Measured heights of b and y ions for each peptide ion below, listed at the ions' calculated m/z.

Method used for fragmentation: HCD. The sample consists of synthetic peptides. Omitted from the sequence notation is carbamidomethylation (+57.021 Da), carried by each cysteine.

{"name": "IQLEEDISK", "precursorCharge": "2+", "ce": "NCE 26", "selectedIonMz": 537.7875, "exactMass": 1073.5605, "ions": {"147.11": [1, "y(1)+"], "234.14": [5, "y(2)+"], "242.15": [54, "b(2)+"], "347.23": [4, "y(3)+"], "355.23": [5, "b(3)+"], "462.26": [4, "y(4)+"], "481.25": [8, "y(8)++"], "591.30": [7, "y(5)+"], "720.34": [20, "y(6)+"], "728.35": [1, "b(6)+"], "833.43": [100, "y(7)+"], "961.48": [9, "y(8)+"]}}

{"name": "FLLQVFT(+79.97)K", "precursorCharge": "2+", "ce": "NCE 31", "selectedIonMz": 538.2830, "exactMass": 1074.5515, "ions": {"147.11": [14, "y(1)+"], "261.16": [100, "b(2)+"], "374.24": [9, "b(3)+"], "475.20": [7, "y(3)+"], "574.26": [14, "y(4)+"], "815.41": [72, "y(6)+"], "928.49": [14, "y(7)+"]}}

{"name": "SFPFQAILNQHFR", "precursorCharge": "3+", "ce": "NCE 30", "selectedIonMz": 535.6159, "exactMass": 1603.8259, "ions": {"175.12": [12, "y(1)+"], "230.13": [2, "y(3)++"], "235.11": [28, "b(2)+"], "322.19": [21, "y(2)+"], "351.18": [9, "y(5)++"], "407.72": [16, "y(6)++"], "459.25": [28, "y(3)+"], "464.26": [10, "y(7)++"], "499.78": [38, "y(8)++"], "563.81": [41, "y(9)++"], "587.30": [17, "y(4)+"], "637.34": [53, "y(10)++"], "642.33": [5, "b(11)++"], "685.87": [100, "y(11)++"], "701.35": [55, "y(5)+"], "814.43": [62, "y(6)+"], "927.52": [41, "y(7)+"], "998.55": [47, "y(8)+"], "1126.61": [24, "y(9)+"], "1273.68": [2, "y(10)+"]}}

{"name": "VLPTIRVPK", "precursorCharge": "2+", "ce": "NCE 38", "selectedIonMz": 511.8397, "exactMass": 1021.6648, "ions": {"147.11": [7, "y(1)+"], "213.16": [10, "b(2)+"], "244.17": [14, "y(2)+"], "343.23": [2, "y(3)+"], "357.24": [2, "y(6)++"], "405.76": [58, "y(7)++"], "462.31": [2, "y(8)++"], "499.34": [7, "y(4)+"], "612.42": [27, "y(5)+"], "680.45": [2, "b(6)+"], "713.47": [62, "y(6)+"], "810.52": [100, "y(7)+"]}}

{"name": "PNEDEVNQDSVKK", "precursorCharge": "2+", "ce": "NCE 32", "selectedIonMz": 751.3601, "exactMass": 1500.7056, "ions": {"147.11": [38, "y(1)+"], "212.10": [100, "b(2)+"], "275.21": [54, "y(2)+"], "341.15": [63, "b(3)+"], "374.28": [12, "y(3)+"], "456.17": [64, "b(4)+"], "461.31": [52, "y(4)+"], "576.34": [19, "y(5)+"], "585.22": [51, "b(5)+"], "645.81": [14, "y(11)++"], "684.28": [33, "b(6)+"], "702.83": [56, "y(12)++"], "704.39": [12, "y(6)+"], "798.33": [14, "b(7)+"], "818.44": [93, "y(7)+"], "917.51": [65, "y(8)+"], "1041.41": [30, "b(9)+"], "1046.55": [50, "y(9)+"], "1161.57": [61, "y(10)+"], "1227.51": [10, "b(11)+"], "1290.62": [90, "y(11)+"], "1355.61": [13, "b(12)+"], "1404.66": [58, "y(12)+"]}}

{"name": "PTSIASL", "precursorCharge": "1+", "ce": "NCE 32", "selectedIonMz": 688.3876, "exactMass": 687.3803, "ions": {"132.10": [11, "y(1)+"], "199.11": [42, "b(2)+"], "219.13": [16, "y(2)+"], "286.14": [100, "b(3)+"], "290.17": [12, "y(3)+"], "399.22": [55, "b(4)+"], "403.26": [3, "y(4)+"], "470.26": [36, "b(5)+"], "490.29": [3, "y(5)+"], "557.29": [16, "b(6)+"], "591.33": [3, "y(6)+"]}}